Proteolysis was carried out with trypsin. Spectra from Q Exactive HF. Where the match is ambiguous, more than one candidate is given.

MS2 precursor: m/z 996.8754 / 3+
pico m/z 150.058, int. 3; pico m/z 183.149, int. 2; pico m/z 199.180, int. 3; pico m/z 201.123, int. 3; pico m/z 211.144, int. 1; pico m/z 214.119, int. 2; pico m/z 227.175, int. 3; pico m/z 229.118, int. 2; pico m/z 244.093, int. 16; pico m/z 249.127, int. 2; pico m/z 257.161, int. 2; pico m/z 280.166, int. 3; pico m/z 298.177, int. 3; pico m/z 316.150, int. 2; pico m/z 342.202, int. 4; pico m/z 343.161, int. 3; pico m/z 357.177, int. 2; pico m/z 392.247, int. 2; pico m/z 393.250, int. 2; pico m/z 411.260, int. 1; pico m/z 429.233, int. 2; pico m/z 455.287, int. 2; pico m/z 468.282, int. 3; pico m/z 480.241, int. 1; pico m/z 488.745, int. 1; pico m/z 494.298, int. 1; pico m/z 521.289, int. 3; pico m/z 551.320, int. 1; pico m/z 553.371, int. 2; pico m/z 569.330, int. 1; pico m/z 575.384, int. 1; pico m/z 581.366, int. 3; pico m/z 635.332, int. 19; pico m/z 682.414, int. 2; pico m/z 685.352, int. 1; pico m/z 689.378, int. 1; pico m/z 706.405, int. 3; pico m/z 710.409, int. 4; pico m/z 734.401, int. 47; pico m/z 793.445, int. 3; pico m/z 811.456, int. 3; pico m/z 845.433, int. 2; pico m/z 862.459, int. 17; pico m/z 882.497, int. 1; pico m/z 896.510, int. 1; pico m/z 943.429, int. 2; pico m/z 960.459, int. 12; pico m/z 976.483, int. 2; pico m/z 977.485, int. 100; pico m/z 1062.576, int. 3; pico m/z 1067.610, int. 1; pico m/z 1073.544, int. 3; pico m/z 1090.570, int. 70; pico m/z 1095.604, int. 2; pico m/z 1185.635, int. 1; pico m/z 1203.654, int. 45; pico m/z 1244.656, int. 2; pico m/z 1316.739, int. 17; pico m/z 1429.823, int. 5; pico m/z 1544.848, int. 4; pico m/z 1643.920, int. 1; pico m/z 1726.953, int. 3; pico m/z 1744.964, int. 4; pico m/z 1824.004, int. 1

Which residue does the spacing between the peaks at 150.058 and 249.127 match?
The two peaks differ by 99.069; this matches valine (V), residue mass 99.068.

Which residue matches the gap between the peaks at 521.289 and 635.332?
A residue mass of 114.043, that of asparagine (N), matches the observed gap of 114.043.

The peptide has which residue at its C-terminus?
It is methionine (M).

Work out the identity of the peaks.
ion	m/z
y1	150.058
internal PL-CO	183.149
internal LL-CO	199.180
internal VT	201.123
internal PL	211.144
internal NV	214.119
internal LL	227.175
internal DL	229.118
internal EN	244.093
y2	249.127
internal VTP-H2O	280.166
internal VTP	298.177
internal DVT	316.150
internal DLL	342.202
internal ENV	343.161
internal QDL	357.177
b1	392.247
internal VTPL	411.260
internal LDVT	429.233
internal DLLL	455.287
internal PLSLG	468.282
b2	521.289
internal PLSLGI	581.366
b3	635.332
a4	706.405
b4	734.401
b5-NH3	845.433
b5	862.459
b6-NH3	960.459
b6	977.485
a7	1062.576
b7-NH3	1073.544
b7	1090.570
b8-H2O	1185.635
b8	1203.654
y13	1244.656
b9	1316.739
b10	1429.823
b11	1544.848
b12	1643.920
b13-H2O	1726.953
b13	1744.964
b14-H2O	1824.004

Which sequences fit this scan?
[TMTpro]-SENVQDLLLLDVTPLSLGIETAGGVM, 0.99

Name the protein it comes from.
Heat shock cognate 71 kDa protein (Hspa8, P63018), residues 385 to 410; the same sequence is also encoded elsewhere (other genes: 6).